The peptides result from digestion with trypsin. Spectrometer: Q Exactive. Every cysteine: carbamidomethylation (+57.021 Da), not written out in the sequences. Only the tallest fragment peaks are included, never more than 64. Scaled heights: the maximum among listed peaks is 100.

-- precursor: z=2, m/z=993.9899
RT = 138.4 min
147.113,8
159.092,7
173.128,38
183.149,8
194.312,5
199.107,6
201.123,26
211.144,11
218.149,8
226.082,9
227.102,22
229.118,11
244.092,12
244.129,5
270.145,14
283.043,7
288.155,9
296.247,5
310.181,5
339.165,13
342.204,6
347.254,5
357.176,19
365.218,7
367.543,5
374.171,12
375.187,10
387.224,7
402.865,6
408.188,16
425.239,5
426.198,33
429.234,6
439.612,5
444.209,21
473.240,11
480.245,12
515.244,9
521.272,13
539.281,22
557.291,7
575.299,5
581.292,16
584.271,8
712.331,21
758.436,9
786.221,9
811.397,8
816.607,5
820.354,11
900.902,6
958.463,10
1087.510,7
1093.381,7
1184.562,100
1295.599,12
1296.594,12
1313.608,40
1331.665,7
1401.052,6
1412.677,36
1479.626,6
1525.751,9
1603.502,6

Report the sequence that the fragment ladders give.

Neutral mass 1985.965 Da (precursor m/z 993.9899, 2+).

y fragments, read from the C-terminus, starting with one water and one proton (19.018):
y1 147.113: +128.095 = K
y2 218.149: +71.036 = A
y3 365.218: +147.069 = F
y4 480.245: +115.027 = D
y5 581.292: +101.047 = T
y6 712.331: +131.039 = M
y7 811.397: +99.066 = V
y8 958.463: +147.066 = F
y9 1087.510: +129.047 = E
y10 1184.562: +97.052 = P
y11 1313.608: +129.046 = E
y12 1412.677: +99.069 = V
y13 1525.751: +113.074 = L/I
Beyond the last y ion, up to the whole peptide (MH+): 461.22 = a stretch that the mass alone does not identify

The b ions, taken from the N-terminus, build up from a proton (1.007):
b2 201.123: +200.116 = maybe L/I + S, or T + V; order not shown
b3 288.155: +87.032 = S
b4 375.187: +87.032 = S
b6 575.299: +200.112 = maybe L/I + S, or T + V; order not shown

Between the cleavages of b 375.187 and y 1525.751, by the precursor mass: 87.04 = S

Together the steps give <gap 200.116>SSSLVEPEFVMTDFAK, with each open stretch written as its mass. L stands for leucine or isoleucine, which have the same mass.

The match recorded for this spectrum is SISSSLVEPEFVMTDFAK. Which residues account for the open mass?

Gap 200.116 -> SI (200.116)
Calculated mass 1985.966 Da; observed 1985.965 Da.

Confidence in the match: 99%
Fragment matches: 147.113 (y1), 173.128 (a2), 199.107 (int(EP-CO)), 201.123 (b2), 218.149 (y2), 227.102 (int(EP)), 229.118 (int(VE)), 270.145 (b3-H2O), 288.155 (b3), 342.204 (int(LVE)), 357.176 (b4-H2O), 365.218 (y3), 374.171 (int(PEF)), 375.187 (b4), 387.224 (int(SSLV)), 429.234 (int(SLVE)), 444.209 (b5-H2O), 473.240 (int(PEFV)), 480.245 (y4), 557.291 (b6-H2O), 575.299 (b6), 581.292 (y5), 584.271 (y10-NH3^2+), 712.331 (y6), 811.397 (y7), 958.463 (y8), 1087.510 (y9), 1184.562 (y10), 1295.599 (y11-H2O), 1296.594 (y11-NH3), 1313.608 (y11), 1412.677 (y12), 1525.751 (y13)